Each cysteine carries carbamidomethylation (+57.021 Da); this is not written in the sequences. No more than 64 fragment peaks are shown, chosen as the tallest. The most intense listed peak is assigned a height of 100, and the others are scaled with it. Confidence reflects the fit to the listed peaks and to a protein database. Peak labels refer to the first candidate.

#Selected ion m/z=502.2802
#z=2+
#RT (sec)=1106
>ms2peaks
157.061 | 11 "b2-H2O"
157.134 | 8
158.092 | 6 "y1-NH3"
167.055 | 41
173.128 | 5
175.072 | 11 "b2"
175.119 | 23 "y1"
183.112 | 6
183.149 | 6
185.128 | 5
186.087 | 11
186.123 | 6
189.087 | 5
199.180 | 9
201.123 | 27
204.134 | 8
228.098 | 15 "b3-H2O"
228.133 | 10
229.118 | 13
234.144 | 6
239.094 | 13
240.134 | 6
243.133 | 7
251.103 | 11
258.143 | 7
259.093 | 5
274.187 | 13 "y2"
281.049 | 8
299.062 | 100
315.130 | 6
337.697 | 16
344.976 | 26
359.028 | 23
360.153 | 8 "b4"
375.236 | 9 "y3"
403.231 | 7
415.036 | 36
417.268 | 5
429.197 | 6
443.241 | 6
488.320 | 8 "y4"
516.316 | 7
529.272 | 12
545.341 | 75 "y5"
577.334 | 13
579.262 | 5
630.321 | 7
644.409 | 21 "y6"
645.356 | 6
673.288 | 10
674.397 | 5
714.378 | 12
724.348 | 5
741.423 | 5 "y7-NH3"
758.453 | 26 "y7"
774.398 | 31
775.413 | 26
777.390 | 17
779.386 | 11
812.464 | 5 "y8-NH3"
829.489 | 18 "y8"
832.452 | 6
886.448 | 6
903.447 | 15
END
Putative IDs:
1. SSANVGLTVR (99%)
Calculated monoisotopic mass: 1002.5458 Da
Bond coverage: 8 of 9
Order taken from the database: none

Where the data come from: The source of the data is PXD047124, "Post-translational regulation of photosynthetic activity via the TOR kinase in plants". The analysed material came from Nicotiana benthamiana. Experimental condition: material: leaf; treatment: biotin labelling; time: 2 h; extract: streptavidin enrichment of biotinylated proteins. Proteolytic enzyme: trypsin. MS instrument: Q Exactive | fragmentation: HCD.